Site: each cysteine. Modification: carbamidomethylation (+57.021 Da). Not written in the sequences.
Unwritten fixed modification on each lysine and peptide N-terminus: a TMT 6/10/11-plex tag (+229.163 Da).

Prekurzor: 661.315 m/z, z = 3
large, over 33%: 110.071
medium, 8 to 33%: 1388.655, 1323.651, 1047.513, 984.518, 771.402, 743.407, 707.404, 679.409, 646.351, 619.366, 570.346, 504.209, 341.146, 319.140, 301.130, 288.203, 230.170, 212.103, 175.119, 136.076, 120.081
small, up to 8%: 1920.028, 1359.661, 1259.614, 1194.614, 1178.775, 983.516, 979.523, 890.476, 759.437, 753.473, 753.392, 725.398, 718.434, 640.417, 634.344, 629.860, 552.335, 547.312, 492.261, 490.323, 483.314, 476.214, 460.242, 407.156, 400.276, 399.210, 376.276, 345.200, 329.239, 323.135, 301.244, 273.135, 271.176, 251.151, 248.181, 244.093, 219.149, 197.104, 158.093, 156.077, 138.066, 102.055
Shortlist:
- VAM(ox)SHFEPNEYIHY	99%
PTMs: oxidation on M3
Share of listed intensity explained: 64%
Protein: Aconitate hydratase, mitochondrial (ACO2, Q99798)
Position in protein: 32-45
Taxon: Homo sapiens
Order taken from the database: F6-E7, P8-I12, H13-Y14
What each peak is: imm E = 102.055, imm H = 110.071, imm F = 120.081, imm Y = 136.076, tag ion = 230.170, y2-H2O = 301.130, a1 = 301.244, y2 = 319.140, int(EPN-H2O) = 323.135, b1 = 329.239, int(EPN) = 341.146, b2 = 400.276, int(NEY) = 407.156, b3-CH4SO = 483.314, int(PNEY) = 504.209, b3 = 547.312, b4-CH4SO = 570.346, b4 = 634.344, b5-CH4SO = 707.404, a5 = 743.407, b5-H2O = 753.392, b5 = 771.402, b7-CH4SO = 983.516, b7 = 1047.513, b9-CH4SO = 1194.614, b10-CH4SO = 1323.651

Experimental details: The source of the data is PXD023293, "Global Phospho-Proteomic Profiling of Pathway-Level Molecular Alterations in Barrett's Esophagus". Sample origin: Homo sapiens. The sample: material: esophageal biopsy; multiplexed: Barrett's esophagus, paired adjacent normal and non-Barrett's control biopsies. Digestion: trypsin. What were the spectra measured on? Q Exactive HF-X. Fragment peaks have been charge-reduced to 1+ wherever their charge could be determined.